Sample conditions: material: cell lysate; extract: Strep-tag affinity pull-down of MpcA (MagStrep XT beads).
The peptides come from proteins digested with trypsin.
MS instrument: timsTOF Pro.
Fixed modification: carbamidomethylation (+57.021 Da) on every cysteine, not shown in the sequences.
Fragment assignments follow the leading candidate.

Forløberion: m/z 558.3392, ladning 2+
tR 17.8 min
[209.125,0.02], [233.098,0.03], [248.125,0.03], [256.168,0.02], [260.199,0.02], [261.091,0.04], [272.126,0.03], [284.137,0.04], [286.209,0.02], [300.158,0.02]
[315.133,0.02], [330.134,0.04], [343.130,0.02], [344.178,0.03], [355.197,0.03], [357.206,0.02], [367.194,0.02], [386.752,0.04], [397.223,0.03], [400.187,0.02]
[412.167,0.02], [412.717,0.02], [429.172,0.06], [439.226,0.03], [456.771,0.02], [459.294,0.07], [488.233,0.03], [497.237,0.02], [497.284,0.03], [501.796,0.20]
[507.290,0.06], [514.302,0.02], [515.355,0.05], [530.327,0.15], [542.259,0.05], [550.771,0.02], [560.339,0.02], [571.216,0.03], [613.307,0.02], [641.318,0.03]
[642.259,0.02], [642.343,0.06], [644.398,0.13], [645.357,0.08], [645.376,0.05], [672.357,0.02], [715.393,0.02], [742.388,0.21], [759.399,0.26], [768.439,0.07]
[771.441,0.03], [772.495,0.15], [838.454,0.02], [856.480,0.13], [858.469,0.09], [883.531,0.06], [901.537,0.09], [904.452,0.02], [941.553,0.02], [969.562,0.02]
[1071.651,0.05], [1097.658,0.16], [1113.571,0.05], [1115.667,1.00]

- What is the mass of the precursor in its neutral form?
  The neutral mass is 1114.664 Da, from (m/z − 1.00728) × 2.

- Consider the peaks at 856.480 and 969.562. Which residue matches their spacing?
  The gap is 113.082, which matches leucine or isoleucine (L/I), residue mass 113.084.

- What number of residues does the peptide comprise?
  10 amino acid residues.

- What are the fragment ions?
  256.168 int(AAI)
260.199 y2
272.126 int(EAA)
344.178 b3
386.752 y7^2
488.233 int(TEKE)
501.796 y9^2
515.355 y5
644.398 y6
672.357 b6
772.495 y7
856.480 b8
883.531 y8-H2O
901.537 y8
969.562 b9
1115.667 prec

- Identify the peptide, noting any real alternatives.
  LTEKEAAIIK
Match probability: 0.99
Competing matches: nothing close

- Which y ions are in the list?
  y2, y5, y6, y7, y8 and y9.

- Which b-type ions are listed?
  b3, b6, b8 and b9.

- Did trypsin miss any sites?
  Missed after K4; count 1.

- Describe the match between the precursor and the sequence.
  Calc. m/z 558.3372, error +3.6 ppm.